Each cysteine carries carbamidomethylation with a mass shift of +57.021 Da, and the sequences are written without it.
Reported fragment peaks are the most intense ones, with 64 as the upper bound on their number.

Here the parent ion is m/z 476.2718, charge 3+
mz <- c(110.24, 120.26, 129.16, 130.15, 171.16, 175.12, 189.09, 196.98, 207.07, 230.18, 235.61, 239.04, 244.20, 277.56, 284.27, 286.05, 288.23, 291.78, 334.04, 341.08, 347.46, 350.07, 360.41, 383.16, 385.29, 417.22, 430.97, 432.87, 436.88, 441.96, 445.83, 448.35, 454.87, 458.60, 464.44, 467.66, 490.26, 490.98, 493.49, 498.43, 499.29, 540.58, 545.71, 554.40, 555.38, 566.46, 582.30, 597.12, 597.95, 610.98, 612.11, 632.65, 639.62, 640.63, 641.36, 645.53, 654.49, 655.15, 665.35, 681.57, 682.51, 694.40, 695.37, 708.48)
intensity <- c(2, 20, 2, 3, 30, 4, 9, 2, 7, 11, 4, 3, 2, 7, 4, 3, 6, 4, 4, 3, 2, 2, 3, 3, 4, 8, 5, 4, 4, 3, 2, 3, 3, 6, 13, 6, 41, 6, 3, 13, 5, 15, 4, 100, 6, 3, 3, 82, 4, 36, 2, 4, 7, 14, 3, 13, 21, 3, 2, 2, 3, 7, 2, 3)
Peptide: VRELPLRDQLST
Posterior probability: 0.99
Alternative assignments: none close
Modifications: none; Formula: C61H107N19O20; Error: -0.3 ppm; Explained intensity: 44%; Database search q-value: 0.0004; Precursor neutral mass: 1425.794 Da; Stretches of unproven order: V1-E3, P5-L6, R7-D8
Fragment ions:
m/z 120.26: y1
m/z 189.09: y2-H2O
m/z 385.29: b3
m/z 448.35: y4
m/z 490.26: b8++
m/z 498.43: b4
m/z 499.29: b4 isotope
m/z 554.40: b9++
m/z 610.98: b10++
m/z 645.53: b11-H2O++
m/z 654.49: b11++
m/z 708.48: b6

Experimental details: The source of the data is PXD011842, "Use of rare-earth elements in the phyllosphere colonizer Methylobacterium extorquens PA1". organism=Methylorubrum extorquens PA1. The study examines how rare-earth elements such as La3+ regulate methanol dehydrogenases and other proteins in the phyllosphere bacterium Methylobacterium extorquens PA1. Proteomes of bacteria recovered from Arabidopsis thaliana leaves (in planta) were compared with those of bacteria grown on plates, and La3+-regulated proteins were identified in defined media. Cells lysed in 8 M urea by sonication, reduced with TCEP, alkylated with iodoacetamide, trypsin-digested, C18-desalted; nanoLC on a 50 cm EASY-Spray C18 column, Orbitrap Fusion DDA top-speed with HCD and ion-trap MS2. Sample conditions: strain: PA1; material: bacterial cells. Proteolytic enzyme: trypsin. Peptides were fragmented with HCD and the spectra were recorded on Orbitrap Fusion. Fragment tolerance: 0.5 m/z.